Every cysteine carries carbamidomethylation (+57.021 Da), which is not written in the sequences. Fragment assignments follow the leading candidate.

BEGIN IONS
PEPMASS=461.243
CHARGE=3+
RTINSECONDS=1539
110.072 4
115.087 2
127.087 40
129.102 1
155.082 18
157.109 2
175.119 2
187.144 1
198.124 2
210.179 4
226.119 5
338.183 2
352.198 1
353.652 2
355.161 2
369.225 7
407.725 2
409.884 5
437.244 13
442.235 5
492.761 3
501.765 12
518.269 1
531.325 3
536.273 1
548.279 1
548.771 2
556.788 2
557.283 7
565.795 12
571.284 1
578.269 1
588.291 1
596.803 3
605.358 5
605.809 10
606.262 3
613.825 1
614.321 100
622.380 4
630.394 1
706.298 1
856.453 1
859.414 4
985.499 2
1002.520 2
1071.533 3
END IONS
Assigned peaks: 175.119 -> y1, 369.225 -> y3, 622.380 -> y5, 437.244 -> y8++, 1002.520 -> y9, 501.765 -> y9++, 565.795 -> y10++, 614.321 -> y11++, 409.884 -> y11+++, 442.235 -> y12+++, 155.082 -> b2, 157.109 -> y1-H2O, 352.198 -> y3-NH3, 605.358 -> y5-NH3, 856.453 -> y8-NH3, 985.499 -> y9-NH3, 557.283 -> y10-NH3++, 605.809 -> y11-NH3++, 127.087 -> a2, 198.124 -> PQ-CO internal, 226.119 -> PQ internal, 355.161 -> PQQ[Deamidated] internal, 606.262 -> PQQ[Deamidated]GGH internal, 110.072 -> H immonium
ID: GPPQQ[Deamidated]GGHPRPPR (secure)
Elemental formula: C59H92N22O17
Explained intensity: 86%
Cleavages seen: 8 of 12
From protein: Salivary acidic proline-rich phosphoprotein 1/2 (PRH1, P02810)
Position in protein: 110-122
Protein's organism: Homo sapiens
Neutral mass: 1380.707 Da

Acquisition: In terms of species, the sample is from Homo sapiens. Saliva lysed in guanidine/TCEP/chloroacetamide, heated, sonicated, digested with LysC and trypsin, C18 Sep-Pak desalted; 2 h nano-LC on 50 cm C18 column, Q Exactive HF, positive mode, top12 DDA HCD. Experimental condition: material: stimulated saliva; extract: LysC and trypsin digest; method: nano-LC C18 reversed phase, Q Exactive HF, top12 DDA HCD. Fragmented by HCD.